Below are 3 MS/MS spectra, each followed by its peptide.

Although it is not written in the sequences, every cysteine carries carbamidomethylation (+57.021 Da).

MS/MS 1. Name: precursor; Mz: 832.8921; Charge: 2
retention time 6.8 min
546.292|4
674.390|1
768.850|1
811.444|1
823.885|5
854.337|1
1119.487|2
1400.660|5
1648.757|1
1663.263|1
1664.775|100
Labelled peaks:
546.292,y5
674.390,y6 +K
811.444,y7 +H
1400.660,y12
854.337,b7
1119.487,b9 +HK
823.885,prec-H2O++
1664.775,prec
Candidate peptides:
1. TYTCNVDHKPSNTK [0.90]
Bond coverage: 4 of 13 | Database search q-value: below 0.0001 | Precursor neutral mass: 1663.770 Da

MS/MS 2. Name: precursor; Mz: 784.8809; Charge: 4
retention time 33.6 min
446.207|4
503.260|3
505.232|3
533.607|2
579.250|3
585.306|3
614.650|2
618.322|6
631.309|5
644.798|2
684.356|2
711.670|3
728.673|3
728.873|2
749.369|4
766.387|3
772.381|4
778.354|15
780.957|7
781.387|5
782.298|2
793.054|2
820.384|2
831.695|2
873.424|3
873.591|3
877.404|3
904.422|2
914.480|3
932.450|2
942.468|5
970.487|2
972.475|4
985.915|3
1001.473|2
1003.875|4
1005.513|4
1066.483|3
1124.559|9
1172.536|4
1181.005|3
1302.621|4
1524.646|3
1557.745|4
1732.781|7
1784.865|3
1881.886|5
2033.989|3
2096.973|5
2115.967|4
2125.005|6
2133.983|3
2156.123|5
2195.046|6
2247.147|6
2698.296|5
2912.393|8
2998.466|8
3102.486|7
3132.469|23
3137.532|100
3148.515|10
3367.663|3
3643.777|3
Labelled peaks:
505.232,y4
618.322,y5 +L
778.354,y6 +C
1881.886,y15
2195.046,y18 +ANK
2698.296,y22
2912.393,y24 +TI
942.468,b8
711.670,b18+++
749.369,b19+++ +L
873.424,y7-H2O
932.450,y15-H2O++
2115.967,b18-NH3
914.480,a8
Candidate peptides:
1. HSTIFENLANKADRDQYELLCLDNTR [0.90]
Bond coverage: 9 of 25 | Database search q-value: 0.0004 | Source protein: Serotransferrin (TF, P02787) | Precursor neutral mass: 3135.494 Da

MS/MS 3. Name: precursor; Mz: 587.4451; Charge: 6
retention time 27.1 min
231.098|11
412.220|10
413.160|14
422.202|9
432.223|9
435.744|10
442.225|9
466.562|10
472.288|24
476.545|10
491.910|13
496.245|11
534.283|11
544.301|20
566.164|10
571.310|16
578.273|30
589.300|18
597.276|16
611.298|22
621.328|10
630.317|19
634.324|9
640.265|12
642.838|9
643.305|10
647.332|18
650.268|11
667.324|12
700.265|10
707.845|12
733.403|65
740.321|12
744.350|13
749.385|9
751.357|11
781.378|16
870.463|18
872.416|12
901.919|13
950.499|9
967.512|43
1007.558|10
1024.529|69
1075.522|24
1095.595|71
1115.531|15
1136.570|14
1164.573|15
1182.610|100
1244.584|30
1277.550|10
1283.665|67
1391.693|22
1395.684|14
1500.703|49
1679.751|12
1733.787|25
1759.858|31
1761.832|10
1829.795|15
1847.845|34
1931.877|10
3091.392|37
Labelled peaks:
472.288,y4
733.403,y6 +FN
870.463,y7 +H
967.512,y8 +P
1024.529,y9 +G
1182.610,y11 +SA
1283.665,y12 +T
1500.703,y14 +GC
571.310,b6
707.845,b13++
781.378,b14++ +F
1733.787,b16 +GD
1847.845,b17 +N
950.499,y8-NH3
1164.573,y11-H2O
634.324,b12-H2O++
1931.877,b18-NH3
231.098,internal-TE
412.220,internal-NPLS
Candidate peptides:
1. GLTEGLHGFHVHEFGDNTAGCTSAGPHFNPLSR [0.90]
Bond coverage: 13 of 32 | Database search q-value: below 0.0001 | Source protein: Superoxide dismutase [Cu-Zn] (SOD1, P00441) | Precursor neutral mass: 3518.627 Da

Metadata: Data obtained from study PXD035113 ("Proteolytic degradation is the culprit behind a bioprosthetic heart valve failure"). Organism of origin: Homo sapiens. Proteins were cut into peptides with trypsin. Recorded on maXis.